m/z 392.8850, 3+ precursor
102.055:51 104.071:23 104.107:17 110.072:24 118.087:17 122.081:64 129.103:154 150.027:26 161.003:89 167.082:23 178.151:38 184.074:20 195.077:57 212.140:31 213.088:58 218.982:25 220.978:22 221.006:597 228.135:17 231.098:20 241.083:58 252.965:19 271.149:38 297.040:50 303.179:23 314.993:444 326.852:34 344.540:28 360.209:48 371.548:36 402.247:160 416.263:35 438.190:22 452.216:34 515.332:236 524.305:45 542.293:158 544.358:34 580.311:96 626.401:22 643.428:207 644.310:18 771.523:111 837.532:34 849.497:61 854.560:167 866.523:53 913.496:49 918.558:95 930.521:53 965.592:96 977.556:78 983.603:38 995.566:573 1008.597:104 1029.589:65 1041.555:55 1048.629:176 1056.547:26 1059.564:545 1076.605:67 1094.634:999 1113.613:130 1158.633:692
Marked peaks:
m/z 102.055: a1
m/z 118.087: y1
m/z 228.135: y2-H2O
m/z 231.098: a2
m/z 241.083: b2-H2O
m/z 402.247: y3
m/z 515.332: y4
m/z 524.305: y8++
m/z 626.401: y5-NH3
m/z 643.428: y5
m/z 644.310: b5-H2O
m/z 771.523: y6
m/z 854.560: y7-CH4SO
m/z 913.496: b7-H2O
m/z 918.558: y7
m/z 983.603: y8-CH4SO
m/z 995.566: b8-CH4SO
m/z 1029.589: y8-H2O
m/z 1041.555: b8-H2O
m/z 1059.564: b8
Assignment: EEM(ox)KKIRQV
Match confidence: 99%
PTMs: oxidation on M3; Calculated mass: 1175.6332 Da; Precursor error: -0.1 ppm; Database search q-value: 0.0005; Protein: CCR4-NOT transcription complex subunit 7 (CNOT7, Q9UIV1); Residues: 22-30; Protein's organism: Homo sapiens; Residues whose order the peaks leave open: R7-Q8

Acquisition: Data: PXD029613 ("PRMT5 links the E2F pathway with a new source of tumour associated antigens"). Sample: Homo sapiens. Experimental condition: strain: HCT116; material: colon cancer cells. The experiment did not involve protease digestion of the sample. Spectrometer: Orbitrap Fusion Lumos.